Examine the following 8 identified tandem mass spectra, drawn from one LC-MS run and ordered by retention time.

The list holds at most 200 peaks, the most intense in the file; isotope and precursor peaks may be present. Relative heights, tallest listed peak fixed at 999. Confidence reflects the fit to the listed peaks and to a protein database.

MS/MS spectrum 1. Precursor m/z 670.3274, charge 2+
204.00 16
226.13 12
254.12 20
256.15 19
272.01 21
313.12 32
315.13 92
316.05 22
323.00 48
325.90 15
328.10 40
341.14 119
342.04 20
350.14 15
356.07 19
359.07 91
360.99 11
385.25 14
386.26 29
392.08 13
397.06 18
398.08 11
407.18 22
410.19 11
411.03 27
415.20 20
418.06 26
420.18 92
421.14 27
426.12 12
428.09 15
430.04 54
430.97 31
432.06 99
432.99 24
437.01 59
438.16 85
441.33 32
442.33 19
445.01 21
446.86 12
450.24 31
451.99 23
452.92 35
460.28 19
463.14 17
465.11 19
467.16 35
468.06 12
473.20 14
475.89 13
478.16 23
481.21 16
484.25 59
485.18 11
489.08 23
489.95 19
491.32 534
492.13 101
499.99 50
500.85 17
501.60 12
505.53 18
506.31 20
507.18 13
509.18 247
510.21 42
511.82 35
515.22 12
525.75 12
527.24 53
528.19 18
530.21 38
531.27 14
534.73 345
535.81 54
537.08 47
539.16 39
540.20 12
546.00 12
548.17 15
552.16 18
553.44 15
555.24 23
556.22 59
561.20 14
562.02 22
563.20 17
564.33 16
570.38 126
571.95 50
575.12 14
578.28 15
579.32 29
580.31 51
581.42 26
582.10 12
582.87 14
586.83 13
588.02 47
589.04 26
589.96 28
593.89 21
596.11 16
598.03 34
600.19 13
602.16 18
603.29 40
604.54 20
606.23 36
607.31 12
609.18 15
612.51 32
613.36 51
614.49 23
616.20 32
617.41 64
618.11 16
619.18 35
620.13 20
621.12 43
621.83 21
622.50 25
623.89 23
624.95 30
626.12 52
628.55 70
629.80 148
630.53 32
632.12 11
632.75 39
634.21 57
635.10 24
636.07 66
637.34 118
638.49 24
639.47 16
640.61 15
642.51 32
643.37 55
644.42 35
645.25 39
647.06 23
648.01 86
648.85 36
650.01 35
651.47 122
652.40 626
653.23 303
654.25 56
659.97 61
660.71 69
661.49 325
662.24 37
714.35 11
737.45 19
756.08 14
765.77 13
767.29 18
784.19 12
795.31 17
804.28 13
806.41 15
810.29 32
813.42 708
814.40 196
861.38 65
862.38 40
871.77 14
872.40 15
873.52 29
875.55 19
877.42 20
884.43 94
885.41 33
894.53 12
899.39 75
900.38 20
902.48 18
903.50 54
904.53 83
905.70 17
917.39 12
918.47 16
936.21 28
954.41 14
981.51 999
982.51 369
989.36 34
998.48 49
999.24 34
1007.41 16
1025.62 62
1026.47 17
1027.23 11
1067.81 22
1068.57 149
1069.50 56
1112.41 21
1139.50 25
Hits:
  EAASPAPADGSAPAK (secure)
Mods: none; Calculated monoisotopic mass: 1338.6416 Da; Bonds covered: 9 of 14
Explained peaks:
  254.12 b3-H2O
  315.13 y3
  341.14 b4-H2O
  359.07 b4
  386.26 y4
  438.16 b5-H2O
  491.32 y11^2
  509.18 b6-H2O
  510.21 b6-H2O M+1
  527.24 b6
  528.19 b6 M+1
  530.21 y6
  531.27 y6 M+1
  534.73 y12^2
  570.38 y13^2
  645.25 y7
  661.49 prec-H2O^2
  810.29 b9
  813.42 y9
  814.40 y9 M+1
  884.43 y10
  885.41 y10 M+1
  981.51 y11
  982.51 y11 M+1
  1068.57 y12
  1069.50 y12 M+1
  1139.50 y13

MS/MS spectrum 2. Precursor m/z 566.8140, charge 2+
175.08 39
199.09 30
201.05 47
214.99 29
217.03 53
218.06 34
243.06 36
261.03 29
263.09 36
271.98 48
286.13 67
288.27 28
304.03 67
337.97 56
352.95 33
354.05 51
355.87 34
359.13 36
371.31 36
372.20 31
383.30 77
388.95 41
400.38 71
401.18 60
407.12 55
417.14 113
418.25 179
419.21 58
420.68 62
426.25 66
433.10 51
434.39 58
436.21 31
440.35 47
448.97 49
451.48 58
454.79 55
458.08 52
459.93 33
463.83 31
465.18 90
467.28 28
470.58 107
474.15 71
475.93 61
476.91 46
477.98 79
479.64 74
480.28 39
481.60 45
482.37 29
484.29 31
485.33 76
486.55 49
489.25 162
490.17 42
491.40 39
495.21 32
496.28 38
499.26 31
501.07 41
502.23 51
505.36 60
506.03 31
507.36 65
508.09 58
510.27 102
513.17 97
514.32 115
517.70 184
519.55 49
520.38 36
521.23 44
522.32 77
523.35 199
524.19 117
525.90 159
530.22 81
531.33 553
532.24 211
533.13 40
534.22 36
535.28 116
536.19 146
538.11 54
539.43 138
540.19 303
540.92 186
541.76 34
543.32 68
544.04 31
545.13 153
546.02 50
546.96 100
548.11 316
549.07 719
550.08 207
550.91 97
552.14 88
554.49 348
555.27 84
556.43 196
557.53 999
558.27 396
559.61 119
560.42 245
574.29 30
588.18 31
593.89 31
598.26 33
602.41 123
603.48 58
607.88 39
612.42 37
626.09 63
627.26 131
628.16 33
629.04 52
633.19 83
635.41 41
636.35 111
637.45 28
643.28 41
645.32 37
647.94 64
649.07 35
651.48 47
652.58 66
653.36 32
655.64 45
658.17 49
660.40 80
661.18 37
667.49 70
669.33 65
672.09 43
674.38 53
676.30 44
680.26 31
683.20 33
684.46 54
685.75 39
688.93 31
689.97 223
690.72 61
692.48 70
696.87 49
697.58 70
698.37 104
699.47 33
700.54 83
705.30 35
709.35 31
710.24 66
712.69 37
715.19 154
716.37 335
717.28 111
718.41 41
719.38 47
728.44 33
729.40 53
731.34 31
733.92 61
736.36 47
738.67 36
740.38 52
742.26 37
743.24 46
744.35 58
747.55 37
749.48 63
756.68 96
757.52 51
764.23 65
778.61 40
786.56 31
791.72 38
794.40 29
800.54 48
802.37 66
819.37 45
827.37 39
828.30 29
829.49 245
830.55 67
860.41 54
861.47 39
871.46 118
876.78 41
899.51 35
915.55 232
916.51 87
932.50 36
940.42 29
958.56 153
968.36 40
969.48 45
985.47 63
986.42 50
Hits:
  SSELNLASLAK (secure)
Mods: none; Calculated monoisotopic mass: 1131.6136 Da; Bonds covered: 9 of 10
Explained peaks:
  175.08 b2
  286.13 b3-H2O
  417.14 b4
  418.25 y4
  419.21 y4 M+1
  489.25 y5
  490.17 y5 M+1
  513.17 b5-H2O
  523.35 y10^2
  531.33 b5
  532.24 b5 M+1
  557.53 prec-H2O^2
  602.41 y6
  603.48 y6 M+1
  627.26 b6-NH3
  628.16 b6-NH3 M+1
  698.37 y7-H2O or b7-NH3
  716.37 y7
  717.28 y7 M+1
  802.37 b8
  829.49 y8
  830.55 y8 M+1
  915.55 b9
  916.51 b9 M+1
  958.56 y9
  969.48 b10-NH3

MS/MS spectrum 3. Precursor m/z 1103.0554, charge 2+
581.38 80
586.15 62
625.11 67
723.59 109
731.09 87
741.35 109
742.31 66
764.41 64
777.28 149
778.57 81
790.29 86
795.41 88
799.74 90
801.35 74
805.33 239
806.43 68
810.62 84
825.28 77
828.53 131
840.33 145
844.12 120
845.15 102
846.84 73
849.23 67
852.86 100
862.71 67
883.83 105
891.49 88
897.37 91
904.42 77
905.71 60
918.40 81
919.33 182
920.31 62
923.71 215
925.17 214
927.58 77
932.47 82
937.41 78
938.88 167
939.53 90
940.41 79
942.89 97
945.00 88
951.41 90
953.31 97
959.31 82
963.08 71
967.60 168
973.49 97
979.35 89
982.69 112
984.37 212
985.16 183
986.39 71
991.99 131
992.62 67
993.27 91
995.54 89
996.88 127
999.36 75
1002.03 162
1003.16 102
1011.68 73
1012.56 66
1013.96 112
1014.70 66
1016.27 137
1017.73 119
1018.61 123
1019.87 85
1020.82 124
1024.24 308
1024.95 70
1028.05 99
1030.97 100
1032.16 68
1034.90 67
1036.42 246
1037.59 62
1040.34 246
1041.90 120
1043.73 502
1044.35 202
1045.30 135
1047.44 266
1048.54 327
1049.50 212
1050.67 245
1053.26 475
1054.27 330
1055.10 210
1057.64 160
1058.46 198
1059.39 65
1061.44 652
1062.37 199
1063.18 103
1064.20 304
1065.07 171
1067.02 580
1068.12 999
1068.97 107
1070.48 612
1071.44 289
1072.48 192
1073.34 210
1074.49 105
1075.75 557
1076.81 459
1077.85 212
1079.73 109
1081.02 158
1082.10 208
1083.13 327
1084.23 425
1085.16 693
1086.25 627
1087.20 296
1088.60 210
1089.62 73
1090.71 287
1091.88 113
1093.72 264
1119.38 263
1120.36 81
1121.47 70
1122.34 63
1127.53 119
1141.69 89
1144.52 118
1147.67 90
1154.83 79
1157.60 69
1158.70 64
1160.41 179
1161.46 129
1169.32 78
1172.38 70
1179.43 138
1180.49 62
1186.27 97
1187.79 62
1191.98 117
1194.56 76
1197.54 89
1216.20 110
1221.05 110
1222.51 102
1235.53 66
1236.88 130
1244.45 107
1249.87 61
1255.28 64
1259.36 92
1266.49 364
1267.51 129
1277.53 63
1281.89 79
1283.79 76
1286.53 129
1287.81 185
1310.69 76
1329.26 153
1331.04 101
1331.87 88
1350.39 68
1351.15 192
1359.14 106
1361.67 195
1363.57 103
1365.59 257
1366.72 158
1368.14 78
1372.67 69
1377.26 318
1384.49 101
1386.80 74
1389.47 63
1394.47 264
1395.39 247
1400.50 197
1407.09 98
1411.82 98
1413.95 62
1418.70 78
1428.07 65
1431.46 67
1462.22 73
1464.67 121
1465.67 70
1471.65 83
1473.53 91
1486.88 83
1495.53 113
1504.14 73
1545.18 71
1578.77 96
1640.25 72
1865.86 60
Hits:
  AAVDPSTVVVFAENPDAEFVK (probable)
Mods: none; Calculated monoisotopic mass: 2204.1001 Da; Bonds covered: 7 of 20
Explained peaks:
  741.35 b8
  742.31 b8 M+1
  805.33 y7
  806.43 y7 M+1
  840.33 b9
  919.33 y8
  920.31 y8 M+1
  939.53 b10
  1048.54 y9
  1049.50 y9 M+1
  1119.38 y10
  1120.36 y10 M+1
  1157.60 b12
  1266.49 y11
  1267.51 y11 M+1
  1286.53 b13
  1365.59 y12
  1366.72 y12 M+1
  1400.50 b14
  1464.67 y13
  1465.67 y13 M+1

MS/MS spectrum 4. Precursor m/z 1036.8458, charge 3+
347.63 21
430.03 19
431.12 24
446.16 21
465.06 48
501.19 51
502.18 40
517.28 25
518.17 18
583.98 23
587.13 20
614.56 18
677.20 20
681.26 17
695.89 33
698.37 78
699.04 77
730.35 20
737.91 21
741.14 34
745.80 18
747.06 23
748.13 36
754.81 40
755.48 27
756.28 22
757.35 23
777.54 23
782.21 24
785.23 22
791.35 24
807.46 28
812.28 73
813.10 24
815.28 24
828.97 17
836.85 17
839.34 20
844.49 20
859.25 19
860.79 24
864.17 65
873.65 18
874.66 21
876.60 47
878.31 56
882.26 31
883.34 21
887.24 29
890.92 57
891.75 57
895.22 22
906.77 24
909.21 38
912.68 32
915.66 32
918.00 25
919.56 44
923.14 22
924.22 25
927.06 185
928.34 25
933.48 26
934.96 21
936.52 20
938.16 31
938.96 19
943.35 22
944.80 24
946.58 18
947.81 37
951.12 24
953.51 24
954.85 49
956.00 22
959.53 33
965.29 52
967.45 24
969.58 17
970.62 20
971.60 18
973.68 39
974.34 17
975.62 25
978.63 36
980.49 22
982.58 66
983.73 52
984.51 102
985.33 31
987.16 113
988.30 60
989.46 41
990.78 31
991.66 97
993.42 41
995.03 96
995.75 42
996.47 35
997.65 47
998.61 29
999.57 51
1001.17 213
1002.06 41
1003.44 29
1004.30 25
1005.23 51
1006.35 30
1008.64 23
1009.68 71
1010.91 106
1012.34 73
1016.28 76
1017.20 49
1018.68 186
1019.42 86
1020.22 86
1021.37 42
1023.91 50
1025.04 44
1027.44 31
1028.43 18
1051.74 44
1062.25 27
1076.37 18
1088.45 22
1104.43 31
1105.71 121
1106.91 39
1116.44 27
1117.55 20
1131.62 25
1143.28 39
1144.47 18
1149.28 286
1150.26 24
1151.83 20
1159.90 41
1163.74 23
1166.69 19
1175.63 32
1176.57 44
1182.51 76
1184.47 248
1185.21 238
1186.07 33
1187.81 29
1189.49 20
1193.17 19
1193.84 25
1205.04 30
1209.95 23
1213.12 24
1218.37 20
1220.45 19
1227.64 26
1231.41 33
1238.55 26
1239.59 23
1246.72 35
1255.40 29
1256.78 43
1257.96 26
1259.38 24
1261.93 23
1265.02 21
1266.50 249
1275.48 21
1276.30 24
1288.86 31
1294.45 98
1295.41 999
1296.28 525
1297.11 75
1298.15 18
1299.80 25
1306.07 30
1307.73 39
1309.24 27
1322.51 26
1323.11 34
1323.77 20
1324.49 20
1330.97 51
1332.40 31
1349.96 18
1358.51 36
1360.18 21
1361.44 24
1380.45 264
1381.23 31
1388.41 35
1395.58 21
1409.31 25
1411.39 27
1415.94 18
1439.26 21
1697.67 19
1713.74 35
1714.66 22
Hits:
  YWDLYASDELNDDLPGHLLTYPVAVTK (secure)
Mods: none; Calculated monoisotopic mass: 3107.5128 Da; Bonds covered: 10 of 26
Explained peaks:
  517.28 y5
  777.54 y7
  927.06 y17^2
  991.66 y9
  1105.71 y20^2
  1149.28 y21^2
  1184.47 y22^2
  1266.50 y23^2
  1380.45 y25^2
  1713.74 b14
  1714.66 b14 M+1

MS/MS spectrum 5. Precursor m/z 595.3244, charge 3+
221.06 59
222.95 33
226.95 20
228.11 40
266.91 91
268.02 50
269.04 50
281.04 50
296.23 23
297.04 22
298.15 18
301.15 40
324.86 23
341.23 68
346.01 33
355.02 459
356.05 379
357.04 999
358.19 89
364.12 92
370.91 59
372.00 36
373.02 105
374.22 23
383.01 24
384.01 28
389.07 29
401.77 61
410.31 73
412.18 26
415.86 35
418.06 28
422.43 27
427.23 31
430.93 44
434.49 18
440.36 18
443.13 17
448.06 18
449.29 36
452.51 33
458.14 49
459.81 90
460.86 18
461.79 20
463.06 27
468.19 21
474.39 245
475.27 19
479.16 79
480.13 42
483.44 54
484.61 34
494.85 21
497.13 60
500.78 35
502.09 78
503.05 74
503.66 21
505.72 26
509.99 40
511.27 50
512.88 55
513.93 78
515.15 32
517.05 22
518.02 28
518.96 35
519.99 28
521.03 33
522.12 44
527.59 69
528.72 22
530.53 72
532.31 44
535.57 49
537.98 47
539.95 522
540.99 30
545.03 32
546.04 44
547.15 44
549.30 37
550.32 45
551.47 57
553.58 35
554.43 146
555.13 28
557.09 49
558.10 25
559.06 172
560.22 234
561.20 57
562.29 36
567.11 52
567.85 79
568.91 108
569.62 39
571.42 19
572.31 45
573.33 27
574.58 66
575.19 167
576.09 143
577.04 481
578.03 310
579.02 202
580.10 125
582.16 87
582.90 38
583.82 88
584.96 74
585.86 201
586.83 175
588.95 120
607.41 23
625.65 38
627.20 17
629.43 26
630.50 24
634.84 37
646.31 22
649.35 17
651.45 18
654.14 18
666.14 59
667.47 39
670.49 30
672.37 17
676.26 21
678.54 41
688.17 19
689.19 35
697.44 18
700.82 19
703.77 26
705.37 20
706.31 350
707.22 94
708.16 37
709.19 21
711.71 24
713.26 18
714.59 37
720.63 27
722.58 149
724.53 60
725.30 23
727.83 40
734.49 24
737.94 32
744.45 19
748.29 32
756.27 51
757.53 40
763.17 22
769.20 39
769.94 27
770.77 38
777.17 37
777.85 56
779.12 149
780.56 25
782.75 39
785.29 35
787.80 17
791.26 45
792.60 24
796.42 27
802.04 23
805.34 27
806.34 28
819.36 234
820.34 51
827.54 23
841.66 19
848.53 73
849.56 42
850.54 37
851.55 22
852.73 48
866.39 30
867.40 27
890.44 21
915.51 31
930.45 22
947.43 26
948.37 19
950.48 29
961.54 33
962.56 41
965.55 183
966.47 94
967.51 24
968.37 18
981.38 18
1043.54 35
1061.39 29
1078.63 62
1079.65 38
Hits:
  LNLPIDLSVILNDC(cam)GK (secure)
Mods: carbamidomethylation on C14; Calculated monoisotopic mass: 1782.9550 Da; Bonds covered: 8 of 15
Explained peaks:
  228.11 b2
  341.23 b3
  364.12 y3
  459.81 y8^2
  474.39 b9-H2O^2
  479.16 y4
  539.95 b10^2
  560.22 y10^2
  575.19 y5-H2O
  706.31 y6
  707.22 y6 M+1
  722.58 y13^2
  779.12 y14^2
  819.36 y7
  820.34 y7 M+1
  965.55 b9
  966.47 b9 M+1
  1078.63 b10
  1079.65 b10 M+1

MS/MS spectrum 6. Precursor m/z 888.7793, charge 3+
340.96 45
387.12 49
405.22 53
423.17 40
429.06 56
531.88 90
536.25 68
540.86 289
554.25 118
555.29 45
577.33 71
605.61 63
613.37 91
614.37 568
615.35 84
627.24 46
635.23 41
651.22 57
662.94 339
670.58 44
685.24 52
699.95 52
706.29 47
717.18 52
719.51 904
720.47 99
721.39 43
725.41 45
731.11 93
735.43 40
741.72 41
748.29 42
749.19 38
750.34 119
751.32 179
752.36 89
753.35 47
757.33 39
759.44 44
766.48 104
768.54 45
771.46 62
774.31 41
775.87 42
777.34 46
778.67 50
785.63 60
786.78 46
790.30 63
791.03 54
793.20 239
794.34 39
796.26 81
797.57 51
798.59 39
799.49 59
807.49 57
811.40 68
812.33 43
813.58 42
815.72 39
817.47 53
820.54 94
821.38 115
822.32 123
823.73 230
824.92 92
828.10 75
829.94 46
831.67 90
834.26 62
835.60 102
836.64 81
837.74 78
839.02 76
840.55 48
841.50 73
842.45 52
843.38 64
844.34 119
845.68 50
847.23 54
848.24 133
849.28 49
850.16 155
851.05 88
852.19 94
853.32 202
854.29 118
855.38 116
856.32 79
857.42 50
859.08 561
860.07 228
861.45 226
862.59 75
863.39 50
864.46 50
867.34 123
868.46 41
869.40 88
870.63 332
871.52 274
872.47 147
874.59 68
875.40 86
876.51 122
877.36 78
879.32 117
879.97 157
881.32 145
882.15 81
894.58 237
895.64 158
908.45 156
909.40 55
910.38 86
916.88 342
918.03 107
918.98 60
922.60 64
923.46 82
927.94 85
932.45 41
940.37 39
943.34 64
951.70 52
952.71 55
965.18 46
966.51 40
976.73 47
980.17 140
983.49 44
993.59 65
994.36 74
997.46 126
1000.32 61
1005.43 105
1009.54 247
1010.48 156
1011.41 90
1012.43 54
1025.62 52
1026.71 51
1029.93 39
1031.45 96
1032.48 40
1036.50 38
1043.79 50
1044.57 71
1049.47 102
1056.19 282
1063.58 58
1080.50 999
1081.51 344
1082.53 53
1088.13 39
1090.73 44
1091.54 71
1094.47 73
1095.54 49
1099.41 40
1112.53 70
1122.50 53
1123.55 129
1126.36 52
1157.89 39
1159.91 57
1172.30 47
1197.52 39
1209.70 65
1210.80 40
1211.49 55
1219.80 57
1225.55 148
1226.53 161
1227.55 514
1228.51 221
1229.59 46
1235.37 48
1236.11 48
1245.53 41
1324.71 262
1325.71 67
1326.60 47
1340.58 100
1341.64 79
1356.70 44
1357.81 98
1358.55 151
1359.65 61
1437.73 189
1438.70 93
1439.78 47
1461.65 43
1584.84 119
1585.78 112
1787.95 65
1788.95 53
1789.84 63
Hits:
  LLLDVPDNVDMVIFPNYESSVER (probable)
Mods: none; Calculated monoisotopic mass: 2663.3153 Da; Bonds covered: 11 of 22
Explained peaks:
  540.86 y9^2
  554.25 b5
  555.29 b5 M+1
  577.33 y5
  613.37 b11^2
  614.37 y10^2
  662.94 b12^2
  706.29 y6
  719.51 b13^2
  766.48 b7
  793.20 b14^2
  869.40 y7
  980.17 b17^2
  983.49 y8
  1056.19 y18^2
  1080.50 y9
  1081.51 y9 M+1
  1094.47 b10
  1095.54 b10 M+1
  1225.55 b11
  1227.55 y10
  1228.51 y10 M+1
  1324.71 b12
  1325.71 b12 M+1
  1340.58 y11
  1341.64 y11 M+1
  1437.73 b13
  1438.70 b13 M+1
  1584.84 b14
  1585.78 b14 M+1

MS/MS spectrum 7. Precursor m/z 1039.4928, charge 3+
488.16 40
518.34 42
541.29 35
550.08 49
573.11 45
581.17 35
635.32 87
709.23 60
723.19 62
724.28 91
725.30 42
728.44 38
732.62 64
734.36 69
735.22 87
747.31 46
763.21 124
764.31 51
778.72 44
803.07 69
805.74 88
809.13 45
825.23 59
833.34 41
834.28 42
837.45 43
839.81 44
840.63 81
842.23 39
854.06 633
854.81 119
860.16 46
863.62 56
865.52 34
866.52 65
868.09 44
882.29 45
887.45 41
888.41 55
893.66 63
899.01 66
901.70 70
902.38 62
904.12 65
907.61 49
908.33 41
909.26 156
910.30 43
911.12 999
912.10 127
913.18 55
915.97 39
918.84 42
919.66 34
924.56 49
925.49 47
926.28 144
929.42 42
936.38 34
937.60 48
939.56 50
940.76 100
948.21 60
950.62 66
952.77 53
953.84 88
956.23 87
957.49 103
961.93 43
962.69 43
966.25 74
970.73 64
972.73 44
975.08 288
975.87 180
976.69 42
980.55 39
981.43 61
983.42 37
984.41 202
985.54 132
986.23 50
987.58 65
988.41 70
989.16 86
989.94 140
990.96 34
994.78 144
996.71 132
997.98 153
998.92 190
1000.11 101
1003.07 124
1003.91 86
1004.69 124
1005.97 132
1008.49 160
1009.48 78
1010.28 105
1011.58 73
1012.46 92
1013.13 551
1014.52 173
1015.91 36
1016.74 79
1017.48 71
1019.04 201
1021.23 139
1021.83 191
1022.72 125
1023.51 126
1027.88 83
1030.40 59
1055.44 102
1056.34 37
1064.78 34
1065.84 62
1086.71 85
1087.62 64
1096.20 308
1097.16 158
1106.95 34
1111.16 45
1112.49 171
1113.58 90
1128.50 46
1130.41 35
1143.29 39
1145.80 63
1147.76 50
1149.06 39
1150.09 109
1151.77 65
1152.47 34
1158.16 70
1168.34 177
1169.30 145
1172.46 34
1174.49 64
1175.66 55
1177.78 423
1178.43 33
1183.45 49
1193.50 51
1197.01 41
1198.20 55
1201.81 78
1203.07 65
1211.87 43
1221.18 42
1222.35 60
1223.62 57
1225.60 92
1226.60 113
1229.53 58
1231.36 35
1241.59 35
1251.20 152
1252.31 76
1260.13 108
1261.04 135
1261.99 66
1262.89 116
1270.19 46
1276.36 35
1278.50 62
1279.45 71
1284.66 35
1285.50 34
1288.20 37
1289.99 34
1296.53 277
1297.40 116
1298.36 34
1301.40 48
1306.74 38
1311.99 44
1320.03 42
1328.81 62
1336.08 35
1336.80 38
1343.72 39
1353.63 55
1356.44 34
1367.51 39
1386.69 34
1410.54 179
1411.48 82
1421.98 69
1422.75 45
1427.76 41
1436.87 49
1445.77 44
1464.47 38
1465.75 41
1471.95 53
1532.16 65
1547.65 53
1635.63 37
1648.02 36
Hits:
  ENADDAFYELQNPQQQIQSYVFDVVR (secure)
Mods: none; Calculated monoisotopic mass: 3115.4523 Da; Bonds covered: 15 of 25
Explained peaks:
  488.16 y4
  635.32 y5
  734.36 y6
  735.22 a7
  763.21 b7
  764.31 b7 M+1
  854.06 y14^2
  909.26 b8-NH3
  910.30 b8-NH3 M+1
  911.12 y15^2
  926.28 b8
  975.08 y16^2
  984.41 y8
  985.54 y8 M+1
  1003.07 b17^2
  1055.44 b9
  1056.34 b9 M+1
  1096.20 y18^2
  1112.49 y9
  1113.58 y9 M+1
  1168.34 b10
  1169.30 b10 M+1
  1177.78 y19^2
  1225.60 y10
  1251.20 y20^2
  1296.53 b11
  1297.40 b11 M+1
  1353.63 y11
  1410.54 b12
  1411.48 b12 M+1
  1635.63 b14

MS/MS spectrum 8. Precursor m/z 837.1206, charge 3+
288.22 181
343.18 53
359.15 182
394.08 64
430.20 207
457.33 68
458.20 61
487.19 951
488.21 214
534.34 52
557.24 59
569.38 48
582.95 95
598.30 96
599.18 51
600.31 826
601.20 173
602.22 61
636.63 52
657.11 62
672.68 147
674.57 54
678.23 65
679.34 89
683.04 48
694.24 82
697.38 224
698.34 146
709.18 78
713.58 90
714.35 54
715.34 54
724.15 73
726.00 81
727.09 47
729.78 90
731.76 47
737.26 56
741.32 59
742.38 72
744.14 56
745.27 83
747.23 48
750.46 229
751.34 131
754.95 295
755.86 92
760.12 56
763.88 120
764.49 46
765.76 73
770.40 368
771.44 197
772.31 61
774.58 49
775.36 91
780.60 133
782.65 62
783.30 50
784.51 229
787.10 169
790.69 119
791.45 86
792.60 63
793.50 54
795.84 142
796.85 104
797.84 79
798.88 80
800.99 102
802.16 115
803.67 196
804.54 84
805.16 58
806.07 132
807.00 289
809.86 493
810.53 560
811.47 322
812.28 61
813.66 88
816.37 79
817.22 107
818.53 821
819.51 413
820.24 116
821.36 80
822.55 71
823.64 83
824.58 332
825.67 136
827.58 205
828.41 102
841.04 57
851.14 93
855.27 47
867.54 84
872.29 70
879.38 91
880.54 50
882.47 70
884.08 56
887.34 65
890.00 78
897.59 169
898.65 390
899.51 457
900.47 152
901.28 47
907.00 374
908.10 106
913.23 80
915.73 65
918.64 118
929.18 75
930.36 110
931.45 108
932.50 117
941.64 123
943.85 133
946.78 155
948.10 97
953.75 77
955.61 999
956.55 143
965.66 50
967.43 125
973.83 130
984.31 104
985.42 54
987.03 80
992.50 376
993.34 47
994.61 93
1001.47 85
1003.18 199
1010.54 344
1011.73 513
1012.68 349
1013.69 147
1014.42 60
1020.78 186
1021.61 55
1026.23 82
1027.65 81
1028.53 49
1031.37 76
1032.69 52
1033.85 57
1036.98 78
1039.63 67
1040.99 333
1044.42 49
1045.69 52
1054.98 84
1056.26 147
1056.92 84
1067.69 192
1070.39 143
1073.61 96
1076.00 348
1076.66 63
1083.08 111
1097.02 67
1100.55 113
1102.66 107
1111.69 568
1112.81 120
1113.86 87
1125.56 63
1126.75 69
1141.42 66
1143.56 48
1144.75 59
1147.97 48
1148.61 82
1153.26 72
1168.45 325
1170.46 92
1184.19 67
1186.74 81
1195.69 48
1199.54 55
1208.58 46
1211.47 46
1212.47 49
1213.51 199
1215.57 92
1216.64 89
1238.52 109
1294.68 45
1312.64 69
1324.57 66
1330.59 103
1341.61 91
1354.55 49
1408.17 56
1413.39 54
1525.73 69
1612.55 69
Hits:
  VADLAQVISLDLDEEQGILGAAIR (secure)
Mods: none; Calculated monoisotopic mass: 2508.3435 Da; Bonds covered: 16 of 23
Explained peaks:
  288.22 y2
  359.15 y3
  430.20 y4
  487.19 y5
  488.21 y5 M+1
  598.30 b6
  599.18 b6 M+1
  600.31 y6
  601.20 y6 M+1
  679.34 b7-H2O
  697.38 b7
  750.46 y14^2
  770.40 y8
  771.44 y8 M+1
  807.00 y15^2
  810.53 b8
  811.47 b8 M+1
  898.65 y9 or b17^2
  907.00 y17^2
  955.61 b18^2
  992.50 b10-H2O
  993.34 b10-H2O M+1
  1010.54 b10
  1011.73 b19^2 or y19-H2O^2
  1020.78 y19^2
  1027.65 y10
  1028.53 y10 M+1
  1040.99 b20^2
  1056.26 y20^2
  1076.00 b21^2
  1102.66 b22-H2O^2
  1111.69 b22^2
  1125.56 b11
  1168.45 b23^2

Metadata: For digestion, trypsin was used. Fragmentation by CID. MS2 resolution: low (0.5 m/z tolerance).